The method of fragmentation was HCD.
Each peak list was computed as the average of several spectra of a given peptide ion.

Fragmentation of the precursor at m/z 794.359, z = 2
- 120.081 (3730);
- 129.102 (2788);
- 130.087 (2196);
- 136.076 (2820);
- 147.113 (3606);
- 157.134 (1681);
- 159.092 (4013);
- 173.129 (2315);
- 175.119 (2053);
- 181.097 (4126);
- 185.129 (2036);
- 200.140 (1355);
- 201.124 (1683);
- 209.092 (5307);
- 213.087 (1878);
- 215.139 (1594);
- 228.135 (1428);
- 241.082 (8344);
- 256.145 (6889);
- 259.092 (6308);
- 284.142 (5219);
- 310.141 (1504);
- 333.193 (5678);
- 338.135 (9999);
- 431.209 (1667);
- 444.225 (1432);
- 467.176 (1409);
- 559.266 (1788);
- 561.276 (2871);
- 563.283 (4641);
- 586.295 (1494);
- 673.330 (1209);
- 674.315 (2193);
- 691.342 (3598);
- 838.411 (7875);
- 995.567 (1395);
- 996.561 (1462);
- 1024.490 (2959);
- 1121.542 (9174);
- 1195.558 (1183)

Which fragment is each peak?
147.113 [y1]; 333.193 [y2]; 563.283 [y4]; 691.342 [y5]; 838.411 [y6]; 1024.490 [y7]; 1121.542 [y8]; 561.276 [y8++]; 209.092 [b2]; 338.135 [b3]; 467.176 [b4]; 129.102 [y1-H2O]; 130.087 [y1-NH3]; 444.225 [y3-H2O]; 673.330 [y5-H2O]; 674.315 [y5-NH3]; 181.097 [a2]; 310.141 [a3]; 241.082 [int. EE-H2O]; 256.145 [int. PW-CO]; 259.092 [int. EE]; 284.142 [int. PW]; 431.209 [int. PWF]; 559.266 [int. PWFQ]; 120.081 [imm. F]; 159.092 [imm. W]

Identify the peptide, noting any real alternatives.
{"Q(pyro)PEEPWFQTEWK": 0.99}

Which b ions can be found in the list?
b2, b3 and b4.

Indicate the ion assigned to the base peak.
The peak at m/z 338.135 is b3: the first 3 residues (QPE), charge 1+.

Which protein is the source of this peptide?
L-arabinose-binding periplasmic protein (araF, P02924), residues 34 to 45.